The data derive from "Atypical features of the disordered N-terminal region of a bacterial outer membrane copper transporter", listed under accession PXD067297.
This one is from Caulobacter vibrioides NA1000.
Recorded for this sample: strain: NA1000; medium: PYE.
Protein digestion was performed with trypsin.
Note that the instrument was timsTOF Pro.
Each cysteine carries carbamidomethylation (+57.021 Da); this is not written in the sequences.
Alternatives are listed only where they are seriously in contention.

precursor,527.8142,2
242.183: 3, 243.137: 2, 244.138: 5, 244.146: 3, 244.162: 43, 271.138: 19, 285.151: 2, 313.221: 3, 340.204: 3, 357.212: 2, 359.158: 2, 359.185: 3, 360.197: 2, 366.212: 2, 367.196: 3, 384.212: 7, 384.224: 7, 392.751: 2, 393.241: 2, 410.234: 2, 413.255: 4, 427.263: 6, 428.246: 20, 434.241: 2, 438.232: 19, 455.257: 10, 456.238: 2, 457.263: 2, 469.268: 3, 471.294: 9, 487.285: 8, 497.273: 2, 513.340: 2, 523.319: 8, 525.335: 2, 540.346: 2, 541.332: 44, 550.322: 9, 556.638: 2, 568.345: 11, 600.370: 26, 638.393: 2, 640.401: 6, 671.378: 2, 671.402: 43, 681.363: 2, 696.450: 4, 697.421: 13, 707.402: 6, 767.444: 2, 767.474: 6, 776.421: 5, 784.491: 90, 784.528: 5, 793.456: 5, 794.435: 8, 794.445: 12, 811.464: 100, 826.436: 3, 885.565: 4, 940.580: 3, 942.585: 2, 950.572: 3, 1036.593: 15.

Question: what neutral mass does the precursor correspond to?
The value is 1053.614 Da, the product of (m/z − 1.00728) and 2.

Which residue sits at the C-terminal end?
Lysine, written K.

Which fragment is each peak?
811.464 b8+
784.491 y7+
671.402 y6+
244.162 y2+
600.370 y5+
428.246 internal-AIKD
271.138 b3+
438.232 b5-NH3+
794.445 b8-NH3+
568.345 b6+
455.257 b5+
487.285 y4+
384.224 b4+
427.263 a5+
767.474 y7-NH3+
793.456 b8-H2O+
696.450 b7+
340.204 b7-NH3++
940.580 y9+
367.196 b4-NH3+
469.268 y4-H2O+
313.221 internal-AIK
357.212 internal-IKD
392.751 y7++
540.346 a6+
366.212 b4-H2O+

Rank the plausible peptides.
#1 NGVIAIKDPK, 99%

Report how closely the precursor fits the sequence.
Expected m/z 527.8164; deviation -4.2 ppm.

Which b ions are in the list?
b3, b4, b5, b6, b7 and b8.

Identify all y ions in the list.
y2, y4, y5, y6, y7 and y9.